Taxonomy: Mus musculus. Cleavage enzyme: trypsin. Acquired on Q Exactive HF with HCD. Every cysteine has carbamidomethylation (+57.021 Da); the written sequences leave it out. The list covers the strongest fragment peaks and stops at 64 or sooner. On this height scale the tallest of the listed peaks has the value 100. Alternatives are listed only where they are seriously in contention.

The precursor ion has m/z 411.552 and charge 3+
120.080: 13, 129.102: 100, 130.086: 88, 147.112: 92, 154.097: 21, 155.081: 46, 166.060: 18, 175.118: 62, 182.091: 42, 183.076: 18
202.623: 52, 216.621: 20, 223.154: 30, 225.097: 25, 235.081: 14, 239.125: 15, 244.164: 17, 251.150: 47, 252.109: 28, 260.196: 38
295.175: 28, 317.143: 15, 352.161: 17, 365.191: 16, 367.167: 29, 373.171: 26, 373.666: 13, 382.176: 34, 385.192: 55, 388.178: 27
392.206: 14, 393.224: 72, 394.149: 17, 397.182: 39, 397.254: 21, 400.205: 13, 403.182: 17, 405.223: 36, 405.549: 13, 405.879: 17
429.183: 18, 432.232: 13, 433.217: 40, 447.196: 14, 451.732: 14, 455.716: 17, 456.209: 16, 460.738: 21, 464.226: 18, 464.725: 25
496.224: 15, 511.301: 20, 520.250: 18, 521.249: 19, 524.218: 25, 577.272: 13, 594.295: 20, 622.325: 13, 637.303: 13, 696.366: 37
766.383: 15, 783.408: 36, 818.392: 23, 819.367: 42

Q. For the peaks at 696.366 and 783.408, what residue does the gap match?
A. The gap equals 87.042 and corresponds to serine (S), which has a residue mass of 87.032.

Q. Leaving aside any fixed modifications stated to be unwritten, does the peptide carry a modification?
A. None.

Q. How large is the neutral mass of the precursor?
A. 1231.634 Da, from (m/z − 1.00728) × 3.

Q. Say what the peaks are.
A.
- y1+, 147.112
- y2+, 260.196
- y3+, 397.254
- y4+, 511.301
- y6+, 696.366
- y7+, 783.408
- y7++, 392.206
- y8++, 460.738
- b6+, 594.295
- y1-H2O+, 129.102
- y1-NH3+, 130.086
- y5-NH3+, 622.325
- y7-NH3+, 766.383
- y8-H2O++, 451.732
- b2-H2O+, 182.091
- b2-NH3+, 183.076
- b3-H2O+, 295.175
- b4-H2O+, 432.232
- b4-NH3+, 433.217
- b4-H2O++, 216.621
- b5-NH3+, 520.250
- b6-NH3+, 577.272
- b8-H2O+, 818.392
- b8-NH3+, 819.367
- precursor-H2O+++, 405.549
- precursor-NH3+++, 405.879
- internal NHL, 365.191

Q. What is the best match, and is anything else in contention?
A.
1. QALHSGQNHLK [firm]

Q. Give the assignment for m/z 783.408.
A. Peak m/z 783.408 -> y7+: the last 7 residues (SGQNHLK), charge 1+.

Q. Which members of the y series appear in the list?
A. y1, y2, y3, y4, y6, y7 and y8.